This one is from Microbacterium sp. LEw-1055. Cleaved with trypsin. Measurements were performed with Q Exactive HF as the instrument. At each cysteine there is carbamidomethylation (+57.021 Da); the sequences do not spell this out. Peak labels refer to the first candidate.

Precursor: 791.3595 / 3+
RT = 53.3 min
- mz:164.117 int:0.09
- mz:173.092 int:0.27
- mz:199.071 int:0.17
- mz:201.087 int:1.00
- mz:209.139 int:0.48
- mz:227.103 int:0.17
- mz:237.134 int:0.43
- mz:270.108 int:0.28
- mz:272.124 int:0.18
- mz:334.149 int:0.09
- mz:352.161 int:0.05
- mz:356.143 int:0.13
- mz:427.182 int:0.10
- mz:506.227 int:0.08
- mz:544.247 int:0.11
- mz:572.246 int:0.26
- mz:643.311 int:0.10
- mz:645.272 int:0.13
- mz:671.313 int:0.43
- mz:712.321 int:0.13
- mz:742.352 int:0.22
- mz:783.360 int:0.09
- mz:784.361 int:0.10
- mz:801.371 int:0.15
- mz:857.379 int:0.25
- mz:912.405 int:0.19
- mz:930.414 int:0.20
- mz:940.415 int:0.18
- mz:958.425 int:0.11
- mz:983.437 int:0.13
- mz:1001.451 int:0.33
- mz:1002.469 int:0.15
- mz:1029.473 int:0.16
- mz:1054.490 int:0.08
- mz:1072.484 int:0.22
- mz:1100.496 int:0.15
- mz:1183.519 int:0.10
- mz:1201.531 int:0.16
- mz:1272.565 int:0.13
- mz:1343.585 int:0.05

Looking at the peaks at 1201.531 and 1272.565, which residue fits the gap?
The spacing of 71.034 matches alanine (A), whose residue mass is 71.037.

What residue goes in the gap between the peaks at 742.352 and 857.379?
Delta = 115.027; match: aspartate (D) (residue mass 115.027).

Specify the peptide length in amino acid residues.
23 residues long.

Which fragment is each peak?
173.092: TA internal
201.087: y2-H2O
209.139: a2
227.103: PE internal
237.134: b2
272.124: y3-H2O
334.149: b3-H2O
352.161: b3
356.143: PEE internal
427.182: PEEA internal
506.227: b10-H2O^2
544.247: a5
572.246: b5
645.272: y6
671.313: b6
742.352: b7
783.360: y7-H2O
801.371: y7
857.379: b8
912.405: y8-H2O
930.414: y8
940.415: b9-H2O
958.425: b9
983.437: y9-H2O
1001.451: y9
1072.484: y10
1100.496: b11
1183.519: y11-H2O
1201.531: y11
1272.565: y12

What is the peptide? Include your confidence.
HVDGYVADTAAAEAAERPEEAEA (very strong, 99%)

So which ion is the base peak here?
m/z 201.087: y2-H2O, the last 2 residues (EA), charge 1+ after loss of water.